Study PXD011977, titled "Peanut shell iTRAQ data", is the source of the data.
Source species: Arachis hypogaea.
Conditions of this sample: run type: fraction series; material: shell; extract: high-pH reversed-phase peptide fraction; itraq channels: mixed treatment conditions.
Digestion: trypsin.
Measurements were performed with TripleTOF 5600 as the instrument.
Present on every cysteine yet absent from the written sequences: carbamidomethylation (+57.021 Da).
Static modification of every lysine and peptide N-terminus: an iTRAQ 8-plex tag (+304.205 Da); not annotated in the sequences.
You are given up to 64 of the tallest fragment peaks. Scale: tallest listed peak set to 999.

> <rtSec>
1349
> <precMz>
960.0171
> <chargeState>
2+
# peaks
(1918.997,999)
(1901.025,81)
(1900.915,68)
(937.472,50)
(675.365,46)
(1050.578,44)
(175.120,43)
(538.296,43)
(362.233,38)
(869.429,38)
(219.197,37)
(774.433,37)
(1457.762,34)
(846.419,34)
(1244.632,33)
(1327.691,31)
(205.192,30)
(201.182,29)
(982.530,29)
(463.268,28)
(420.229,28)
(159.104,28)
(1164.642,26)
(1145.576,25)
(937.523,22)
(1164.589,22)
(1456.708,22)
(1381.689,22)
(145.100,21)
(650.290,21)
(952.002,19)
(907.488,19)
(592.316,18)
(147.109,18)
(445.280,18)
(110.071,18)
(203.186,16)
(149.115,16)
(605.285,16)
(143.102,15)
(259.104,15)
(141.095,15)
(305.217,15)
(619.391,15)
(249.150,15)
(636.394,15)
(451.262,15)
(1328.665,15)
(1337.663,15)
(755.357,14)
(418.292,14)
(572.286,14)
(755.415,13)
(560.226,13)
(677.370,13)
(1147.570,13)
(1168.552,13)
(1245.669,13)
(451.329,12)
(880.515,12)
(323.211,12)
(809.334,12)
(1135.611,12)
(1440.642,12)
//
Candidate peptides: {"GTEYNLYVHSYLR": 0.99}
Modifications: only the fixed ones
Formula: C81[13C]7H131N22[15N]O25
Monoisotopic mass: 1917.9892 Da
Precursor error: +15.9 ppm
Matched intensity: 63%
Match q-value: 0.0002
Protein match: Apyrase (Ahy_A06g029303, A0A445CT07)
Location: 96-108
Precursor neutral mass: 1918.020 Da
Labelled peaks:
1919.00: p
937.47: y7
675.37: y5
1050.58: y8
175.12: y1
538.30: y4
362.23: b1
869.43: b5
774.43: y6
1244.63: b8
1327.69: y10
982.53: b6
1145.58: b7
1456.71: y11
1381.69: b9
592.32: b3
445.28: b2-H2O
110.07: imm H
451.26: y3
1147.57: y9-NH3